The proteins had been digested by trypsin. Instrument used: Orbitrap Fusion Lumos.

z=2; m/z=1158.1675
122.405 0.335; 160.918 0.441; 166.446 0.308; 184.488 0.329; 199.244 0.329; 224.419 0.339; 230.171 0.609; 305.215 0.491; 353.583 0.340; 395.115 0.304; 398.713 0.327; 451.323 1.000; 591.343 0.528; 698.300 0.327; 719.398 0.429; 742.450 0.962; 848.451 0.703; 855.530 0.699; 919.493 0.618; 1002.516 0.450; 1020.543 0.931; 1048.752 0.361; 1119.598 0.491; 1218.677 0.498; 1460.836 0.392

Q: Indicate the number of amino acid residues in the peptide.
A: The peptide is 15 residues long.

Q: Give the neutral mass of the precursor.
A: The expression (m/z − 1.00728) × 2 evaluates to 2314.320 Da.

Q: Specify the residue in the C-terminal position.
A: K, lysine.

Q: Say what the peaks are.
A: 305.22 = cleaved tag; 451.32 = y1; 591.34 = b3; 719.40 = b4; 742.45 = y3; 848.45 = b5; 855.53 = y4; 919.49 = b6; 1002.52 = b7-H2O; 1020.54 = b7; 1119.60 = b8; 1218.68 = b9

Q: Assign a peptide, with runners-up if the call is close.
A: [TMTpro]-GQTQEATVVLEIYQK[TMTpro]
Conf.: 99%

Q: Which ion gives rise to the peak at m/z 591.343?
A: The identity of the m/z 591.343 peak is b3: the first 3 residues (GQT), charge 1+.

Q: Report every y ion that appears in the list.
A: y1, y3 and y4.